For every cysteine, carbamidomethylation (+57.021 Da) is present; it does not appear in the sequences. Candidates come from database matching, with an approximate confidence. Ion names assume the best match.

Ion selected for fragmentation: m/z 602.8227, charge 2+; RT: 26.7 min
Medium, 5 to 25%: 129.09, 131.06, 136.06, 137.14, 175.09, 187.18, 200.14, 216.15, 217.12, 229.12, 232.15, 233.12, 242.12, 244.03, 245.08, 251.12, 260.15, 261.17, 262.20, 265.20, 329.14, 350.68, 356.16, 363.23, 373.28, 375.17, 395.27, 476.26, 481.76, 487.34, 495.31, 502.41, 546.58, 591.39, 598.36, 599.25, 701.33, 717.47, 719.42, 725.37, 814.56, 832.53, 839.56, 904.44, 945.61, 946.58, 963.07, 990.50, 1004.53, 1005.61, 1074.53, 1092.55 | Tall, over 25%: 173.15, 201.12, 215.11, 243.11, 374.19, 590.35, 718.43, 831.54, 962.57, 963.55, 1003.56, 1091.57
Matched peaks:
- 175.09: y1
- 262.20: y2
- 363.23: y3
- 476.26: y4
- 590.35: y5
- 718.43: y6
- 831.54: y7
- 962.57: y8
- 481.76: y8^2
- 1091.57: y9
- 243.11: b2
- 374.19: b3
- 487.34: b4
- 350.68: y6-18^2
- 1074.53: y9-17
- 356.16: b3-18
- 598.36: b5-17
- 215.11: a2
- 591.39: y5 iso1
- 719.42: y6 iso1
- 832.53: y7 iso1
- 1092.55: y9 iso1
Candidates:
1) IEMLQNLTSR 0.99
Formula: C50H89N15O17S
Mass error: +2.2 ppm
Backbone bonds with an ion: 9 of 9
Neutral mass: 1203.631 Da
Stretches of unproven order: none

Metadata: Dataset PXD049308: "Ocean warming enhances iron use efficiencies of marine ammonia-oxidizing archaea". Sample from Nitrosopumilus maritimus SCM1. The sample: strain: SCM1; material: whole cells; medium: trace metal clean medium with 1 mM ammonia. The digesting enzyme was trypsin. The mass spectrometer was Orbitrap Fusion. The fragment scans are low resolution (about ±0.5 m/z).